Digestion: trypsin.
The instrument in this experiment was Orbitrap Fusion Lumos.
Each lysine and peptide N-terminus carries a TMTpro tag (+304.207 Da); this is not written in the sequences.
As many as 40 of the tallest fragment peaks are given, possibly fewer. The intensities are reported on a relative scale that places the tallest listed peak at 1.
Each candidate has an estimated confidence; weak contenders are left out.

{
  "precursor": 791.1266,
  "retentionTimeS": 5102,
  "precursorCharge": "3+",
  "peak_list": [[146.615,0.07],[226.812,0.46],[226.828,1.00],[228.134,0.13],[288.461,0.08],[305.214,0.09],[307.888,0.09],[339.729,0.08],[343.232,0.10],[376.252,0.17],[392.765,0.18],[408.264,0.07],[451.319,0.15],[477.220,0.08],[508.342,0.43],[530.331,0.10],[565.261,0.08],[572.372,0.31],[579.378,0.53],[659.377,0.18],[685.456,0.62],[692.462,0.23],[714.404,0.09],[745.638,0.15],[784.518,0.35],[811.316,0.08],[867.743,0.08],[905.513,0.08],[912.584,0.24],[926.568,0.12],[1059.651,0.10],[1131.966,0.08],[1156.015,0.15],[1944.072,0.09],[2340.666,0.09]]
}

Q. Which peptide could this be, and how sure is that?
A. APVIVQFSNGGASFIAGK, 0.99

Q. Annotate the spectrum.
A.
| m/z | ion |
|---|---|
| 228.134 | VQ internal |
| 305.214 | tag ion |
| 376.252 | b1+ |
| 451.319 | y1+ |
| 508.342 | y2+ |
| 572.372 | b3+ |
| 579.378 | y3+ |
| 685.456 | b4+ |
| 692.462 | y4+ |
| 784.518 | b5+ |
| 912.584 | b6+ |
| 926.568 | y6+ |
| 1059.651 | b7+ |

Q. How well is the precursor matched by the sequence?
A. With a calculated m/z of 791.1258, the error comes to +1.0 ppm.

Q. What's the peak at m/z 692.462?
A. m/z 692.462, ion y4+, the last 4 residues (IAGK), charge 1+.

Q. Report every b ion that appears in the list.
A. b1, b3, b4, b5, b6 and b7.